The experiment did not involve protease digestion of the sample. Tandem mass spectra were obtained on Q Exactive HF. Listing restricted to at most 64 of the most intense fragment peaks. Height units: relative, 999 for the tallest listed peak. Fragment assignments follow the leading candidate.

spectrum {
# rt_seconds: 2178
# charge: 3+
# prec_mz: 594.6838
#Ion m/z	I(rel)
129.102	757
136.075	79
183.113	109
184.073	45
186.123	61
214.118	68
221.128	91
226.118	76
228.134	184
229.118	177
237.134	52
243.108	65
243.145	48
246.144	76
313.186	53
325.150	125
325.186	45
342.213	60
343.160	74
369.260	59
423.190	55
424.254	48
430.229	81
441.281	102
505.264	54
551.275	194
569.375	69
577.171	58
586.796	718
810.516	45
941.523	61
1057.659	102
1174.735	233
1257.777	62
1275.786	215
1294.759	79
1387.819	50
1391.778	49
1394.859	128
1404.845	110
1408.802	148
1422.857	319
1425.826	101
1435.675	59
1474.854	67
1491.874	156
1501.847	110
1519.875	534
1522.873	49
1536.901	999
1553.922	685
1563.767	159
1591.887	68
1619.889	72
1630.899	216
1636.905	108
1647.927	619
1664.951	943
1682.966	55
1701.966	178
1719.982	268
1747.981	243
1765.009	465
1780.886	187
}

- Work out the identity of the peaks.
  246.14 y(2)
243.15 b(2)
342.21 b(3)
441.28 b(4)
569.38 b(5)
810.52 b(7)
1174.74 b(10)
1275.79 b(11)
1422.86 b(12)
1536.90 b(13)
1664.95 b(14)
228.13 y(2)-H2O
229.12 y(2)-NH3
343.16 y(3)-NH3
1522.87 y(13)-NH3
1636.91 y(14)-NH3
226.12 b(2)-NH3
325.19 b(3)-NH3
424.25 b(4)-NH3
1057.66 b(9)-H2O
1257.78 b(11)-H2O
1404.85 b(12)-H2O
1519.88 b(13)-NH3
1647.93 b(14)-NH3
1394.86 a(12)
186.12 int. NV-CO
214.12 int. NV
237.13 int. HV
243.11 int. NQ
313.19 int. NVV

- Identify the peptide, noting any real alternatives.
  KNVVKIQKHVTFNQV (0.99)

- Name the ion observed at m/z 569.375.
  m/z 569.375 is labelled b(5), which refers to the first 5 residues (KNVVK), charge 1+.

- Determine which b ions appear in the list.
  b2, b3, b4, b5, b7, b10, b11, b12, b13 and b14.

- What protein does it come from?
  Tryptophan--tRNA ligase, cytoplasmic (WARS1, P23381, Homo sapiens), residues 249 to 263.

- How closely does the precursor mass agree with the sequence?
  With a calculated m/z of 594.6843, the error comes to -0.9 ppm.